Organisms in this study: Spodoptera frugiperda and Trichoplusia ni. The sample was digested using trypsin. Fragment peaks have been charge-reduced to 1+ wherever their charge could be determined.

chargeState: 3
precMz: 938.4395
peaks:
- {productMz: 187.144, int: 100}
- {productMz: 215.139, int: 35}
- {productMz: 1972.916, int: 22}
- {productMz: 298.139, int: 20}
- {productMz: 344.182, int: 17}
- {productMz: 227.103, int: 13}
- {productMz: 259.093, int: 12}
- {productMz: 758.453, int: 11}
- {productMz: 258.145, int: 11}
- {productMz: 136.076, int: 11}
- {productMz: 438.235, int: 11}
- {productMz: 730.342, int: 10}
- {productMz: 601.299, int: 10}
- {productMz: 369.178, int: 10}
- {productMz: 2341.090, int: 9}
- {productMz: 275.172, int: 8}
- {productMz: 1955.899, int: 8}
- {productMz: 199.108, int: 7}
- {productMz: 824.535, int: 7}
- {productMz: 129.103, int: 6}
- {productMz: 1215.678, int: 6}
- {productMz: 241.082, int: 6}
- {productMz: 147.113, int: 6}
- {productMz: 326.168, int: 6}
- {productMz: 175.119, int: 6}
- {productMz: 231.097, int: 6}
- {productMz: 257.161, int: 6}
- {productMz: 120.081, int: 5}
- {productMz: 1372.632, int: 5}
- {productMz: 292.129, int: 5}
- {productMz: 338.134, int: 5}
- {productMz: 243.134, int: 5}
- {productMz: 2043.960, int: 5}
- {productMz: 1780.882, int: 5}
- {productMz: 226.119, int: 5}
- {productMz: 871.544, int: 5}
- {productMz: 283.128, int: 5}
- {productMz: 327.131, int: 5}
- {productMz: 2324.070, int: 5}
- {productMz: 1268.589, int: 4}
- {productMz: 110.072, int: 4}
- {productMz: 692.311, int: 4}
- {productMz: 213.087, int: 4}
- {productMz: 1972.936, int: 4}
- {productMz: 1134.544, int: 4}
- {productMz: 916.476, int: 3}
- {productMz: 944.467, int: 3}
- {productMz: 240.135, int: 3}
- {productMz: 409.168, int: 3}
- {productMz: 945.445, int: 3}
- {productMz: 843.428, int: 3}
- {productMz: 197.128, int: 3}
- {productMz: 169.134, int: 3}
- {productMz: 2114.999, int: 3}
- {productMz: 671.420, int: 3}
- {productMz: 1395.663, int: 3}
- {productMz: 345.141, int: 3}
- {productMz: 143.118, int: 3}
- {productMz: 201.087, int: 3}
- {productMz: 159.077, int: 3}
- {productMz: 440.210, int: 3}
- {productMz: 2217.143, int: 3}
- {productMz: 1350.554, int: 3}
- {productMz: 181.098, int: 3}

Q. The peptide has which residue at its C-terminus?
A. K (lysine).

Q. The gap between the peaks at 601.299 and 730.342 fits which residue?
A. Subtraction gives 129.043, which matches the residue mass of glutamate (E) (129.043).

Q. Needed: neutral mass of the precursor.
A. 2812.297 Da, obtained as 3 × (m/z − 1.00728).

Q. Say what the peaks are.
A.
* 110.07 = imm H
* 120.08 = imm F
* 129.10 = y1-H2O
* 136.08 = imm Y
* 147.11 = y1
* 187.14 = a2
* 197.13 = b2-H2O
* 199.11 = internal EP-CO
* 201.09 = internal EA
* 215.14 = b2
* 226.12 = internal PQ
* 227.10 = internal EP
* 231.10 = internal EE-CO
* 240.14 = internal AAP
* 241.08 = internal EE-H2O
* 243.13 = internal IE
* 257.16 = y2-H2O
* 258.15 = y2-NH3
* 259.09 = internal EE
* 275.17 = y2
* 292.13 = internal W(kyn)T
* 298.14 = internal PEA
* 326.17 = b3-H2O
* 344.18 = b3
* 369.18 = internal PEAA
* 438.24 = y3
* 601.30 = y4
* 692.31 = internal PQTNHN
* 730.34 = y5
* 843.43 = y6
* 944.47 = y7
* 1134.54 = y8
* 1395.66 = y10
* 1955.90 = y15-NH3
* 1972.92 = y15
* 2043.96 = y16
* 2115.00 = y17
* 2324.07 = y19-NH3
* 2341.09 = y19

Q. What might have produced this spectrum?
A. TIEEPEAAPQTNHNFW(kyn)TIEYYQK
Certainty: good

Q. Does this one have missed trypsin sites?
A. None present.

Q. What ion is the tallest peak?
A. For m/z 187.144, the assignment is a2: the first 2 residues (TI), charge 1+, minus CO.

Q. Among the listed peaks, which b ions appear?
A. b2 and b3.

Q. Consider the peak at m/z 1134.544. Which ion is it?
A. At m/z 1134.544: y8, corresponding to the last 8 residues (WTIEYYQK), charge 1+.